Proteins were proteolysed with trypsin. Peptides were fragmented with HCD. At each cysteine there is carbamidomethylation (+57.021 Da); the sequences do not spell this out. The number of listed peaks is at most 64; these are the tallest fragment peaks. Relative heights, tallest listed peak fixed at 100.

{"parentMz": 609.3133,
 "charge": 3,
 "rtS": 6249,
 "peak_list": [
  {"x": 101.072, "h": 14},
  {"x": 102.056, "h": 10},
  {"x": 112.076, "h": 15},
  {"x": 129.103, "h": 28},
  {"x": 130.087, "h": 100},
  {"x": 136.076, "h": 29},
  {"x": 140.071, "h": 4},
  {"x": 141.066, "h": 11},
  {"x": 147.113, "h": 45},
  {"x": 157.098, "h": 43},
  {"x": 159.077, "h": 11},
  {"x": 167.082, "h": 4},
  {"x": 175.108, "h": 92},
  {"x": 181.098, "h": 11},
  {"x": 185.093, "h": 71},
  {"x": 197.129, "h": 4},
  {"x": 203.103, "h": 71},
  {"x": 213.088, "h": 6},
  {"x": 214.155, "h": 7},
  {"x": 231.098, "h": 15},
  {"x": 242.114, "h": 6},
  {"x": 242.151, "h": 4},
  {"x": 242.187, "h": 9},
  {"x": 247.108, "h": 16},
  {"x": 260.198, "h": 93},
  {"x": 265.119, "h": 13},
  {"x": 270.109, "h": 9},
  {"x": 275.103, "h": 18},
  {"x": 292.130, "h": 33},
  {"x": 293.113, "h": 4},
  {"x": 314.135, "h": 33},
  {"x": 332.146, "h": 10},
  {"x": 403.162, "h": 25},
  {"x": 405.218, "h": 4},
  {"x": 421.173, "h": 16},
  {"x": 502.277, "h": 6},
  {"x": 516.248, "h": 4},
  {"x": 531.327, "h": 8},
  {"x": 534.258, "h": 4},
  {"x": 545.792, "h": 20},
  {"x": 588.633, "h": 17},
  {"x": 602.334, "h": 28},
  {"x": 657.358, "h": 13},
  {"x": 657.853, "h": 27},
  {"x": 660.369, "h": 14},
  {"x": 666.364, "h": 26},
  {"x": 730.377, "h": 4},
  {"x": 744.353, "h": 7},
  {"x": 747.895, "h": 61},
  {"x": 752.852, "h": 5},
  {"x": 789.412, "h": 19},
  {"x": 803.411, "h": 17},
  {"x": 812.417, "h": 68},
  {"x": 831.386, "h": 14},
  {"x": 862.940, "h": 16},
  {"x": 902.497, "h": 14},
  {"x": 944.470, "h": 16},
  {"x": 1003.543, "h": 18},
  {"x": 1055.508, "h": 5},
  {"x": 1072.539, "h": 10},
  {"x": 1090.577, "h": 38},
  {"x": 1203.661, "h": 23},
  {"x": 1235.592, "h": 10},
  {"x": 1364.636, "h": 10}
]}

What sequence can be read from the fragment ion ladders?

The neutral mass of the precursor (m/z 609.3133, 3+) is 1824.918 Da.

y ions read from the C-terminal end; the starting point is water plus a proton (19.018):
y1 147.113: +128.095 = K
y2 260.198: +113.085 = L/I
y4 531.327: +271.129 = possibly D + R
y5 660.369: +129.042 = E
y6 789.412: +129.043 = E
y7 902.497: +113.085 = L/I
y8 1003.543: +101.046 = T
y9 1090.577: +87.034 = S
y10 1203.661: +113.084 = L/I
MH+ - last y ion: 622.26 = residues left unassigned

Series: b; read from: N-terminus; start: a proton (1.007):
b2 203.103: +202.096 = possibly A + M, or T + T
b3 332.146: +129.043 = E

Joining the ladders at b 332.146 and y 1203.661: 291.13 = possibly Q + Y

Partial sequence: {202.096}E{291.13}LSTLEE{271.129}LK. Read L as L or I.

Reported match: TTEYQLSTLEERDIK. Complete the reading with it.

202.096 Da is TT, whose residues add up to 202.095.
291.13 Da is YQ, whose residues add up to 291.122.
271.129 Da is RD, whose residues add up to 271.128.
The peptide's calculated mass is 1824.911 Da.

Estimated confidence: 99%
Peak identities: Q immonium 101.072, E immonium 102.056, y1-H2O 129.103, y1-NH3 130.087, Y immonium 136.076, y1 147.113, a2 175.108, b2-H2O 185.093, b2 203.103, TE-H2O internal 213.088, QL-CO internal 214.155, TE internal 231.098, QL internal 242.151, y2-H2O 242.187, y2 260.198, EY-CO internal 265.119, EY-H2O internal 275.103, YQ internal 292.130, EY internal 293.113, b3-H2O 314.135, b3 332.146, EYQ-H2O internal 403.162, EYQ internal 421.173, y8^2 502.277, y4 531.327, EYQL internal 534.258, y9^2 545.792, y10^2 602.334, y11-H2O^2 657.358, y11-NH3^2 657.853, y5 660.369, y11^2 666.364, y12^2 747.895, y6 789.412, y13-H2O^2 803.411, y13^2 812.417, y14^2 862.940, y7 902.497, y8 1003.543, y9 1090.577, y10 1203.661